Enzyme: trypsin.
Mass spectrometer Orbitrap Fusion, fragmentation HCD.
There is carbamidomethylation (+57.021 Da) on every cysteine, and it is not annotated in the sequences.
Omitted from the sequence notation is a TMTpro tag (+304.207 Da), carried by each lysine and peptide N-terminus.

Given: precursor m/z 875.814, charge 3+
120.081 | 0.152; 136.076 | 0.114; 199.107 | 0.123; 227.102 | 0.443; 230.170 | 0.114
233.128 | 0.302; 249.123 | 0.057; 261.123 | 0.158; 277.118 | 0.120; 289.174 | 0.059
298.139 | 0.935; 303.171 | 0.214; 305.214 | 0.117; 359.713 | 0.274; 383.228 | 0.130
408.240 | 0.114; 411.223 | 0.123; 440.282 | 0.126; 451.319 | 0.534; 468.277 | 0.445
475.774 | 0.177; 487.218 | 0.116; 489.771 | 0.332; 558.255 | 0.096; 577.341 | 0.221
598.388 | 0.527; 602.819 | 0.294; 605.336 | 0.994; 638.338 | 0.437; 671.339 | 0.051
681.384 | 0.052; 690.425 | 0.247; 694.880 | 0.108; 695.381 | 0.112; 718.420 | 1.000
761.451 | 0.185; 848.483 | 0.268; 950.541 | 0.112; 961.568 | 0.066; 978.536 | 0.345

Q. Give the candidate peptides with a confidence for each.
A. YHLPYPEAIFEISYFK
Assignment confidence: firm, 99%
Not ruled out: none

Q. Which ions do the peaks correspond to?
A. 120.08 F immonium; 136.08 Y immonium; 199.11 int PE-CO; 227.10 int PE; 233.13 int PY-CO; 249.12 int FE-CO; 261.12 int PY; 277.12 int FE; 298.14 int PEA; 303.17 b2^2+; 305.21 tag ion; 359.71 b3^2+; 408.24 b4^2+; 411.22 int PEAI; 440.28 a1; 451.32 y1; 468.28 b1; 487.22 int PYPE; 489.77 b5^2+; 558.26 int PYPEA; 577.34 a2; 598.39 y2; 602.82 b7^2+; 605.34 b2; 638.34 b8^2+; 671.34 int PYPEAI; 690.43 a3; 694.88 b9^2+; 695.38 b9^2+ isotope; 718.42 b3; 761.45 y3; 848.48 y4; 950.54 a5; 961.57 y5; 978.54 b5

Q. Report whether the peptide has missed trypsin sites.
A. The peptide contains none.

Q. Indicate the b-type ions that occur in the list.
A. b1, b2, b3, b4, b5, b7, b8 and b9.

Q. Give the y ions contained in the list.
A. y1, y2, y3, y4 and y5.

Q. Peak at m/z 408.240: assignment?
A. At m/z 408.240: b4^2+, corresponding to the first 4 residues (YHLP), charge 2+.